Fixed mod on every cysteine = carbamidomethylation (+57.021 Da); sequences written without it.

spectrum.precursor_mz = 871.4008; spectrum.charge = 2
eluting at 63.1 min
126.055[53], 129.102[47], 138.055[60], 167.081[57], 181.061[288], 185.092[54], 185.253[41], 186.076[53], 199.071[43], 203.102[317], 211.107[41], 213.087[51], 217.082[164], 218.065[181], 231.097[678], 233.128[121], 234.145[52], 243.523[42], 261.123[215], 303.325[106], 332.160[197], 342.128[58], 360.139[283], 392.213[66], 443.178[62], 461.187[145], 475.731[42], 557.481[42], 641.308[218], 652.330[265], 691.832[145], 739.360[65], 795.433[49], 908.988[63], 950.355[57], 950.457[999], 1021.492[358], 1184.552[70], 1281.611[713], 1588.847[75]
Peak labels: 234.145: y2 +SK | 392.213: y4 +SA | 652.330: y6 +PY | 739.360: y7 +S | 950.457: y9 +PN | 475.731: y9^2+ | 1021.492: y10 +A | 1184.552: y11 +Y | 1281.611: y12 +P | 641.308: y12^2+ | 691.832: y13^2+ +T | 231.097: b2 +TE | 360.139: b3 +E | 461.187: b4 +T | 129.102: y1-H2O | 213.087: b2-H2O | 342.128: b3-H2O | 443.178: b4-H2O | 203.102: a2 | 167.081: int. SP-H2O | 185.092: int. SP | 233.128: int. PY-CO | 261.123: int. PY | 332.160: int. PYA
Assignment: TEETPYAPNSPYSASK (almost certain)
PTMs: none
Elemental formula: C76H112N18O29
Error: +1.6 ppm
Explained intensity: 80%
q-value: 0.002
Cleavage: one end was not made by the enzyme

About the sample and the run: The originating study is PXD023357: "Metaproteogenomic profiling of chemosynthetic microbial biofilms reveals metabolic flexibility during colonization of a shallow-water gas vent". Experimental condition: organism: microbial mat metagenome (Epsilon- and Gammaproteobacteria); material: filamentous microbial biofilm; setting: shallow-water marine gas vent, about 3 m depth; extract: total protein, Laemmli buffer and urea, in-gel trypsin digest; method: label-free nanoLC-MS/MS, C18, Q Exactive HF, data-dependent acquisition. Enzymatic digestion was performed using trypsin.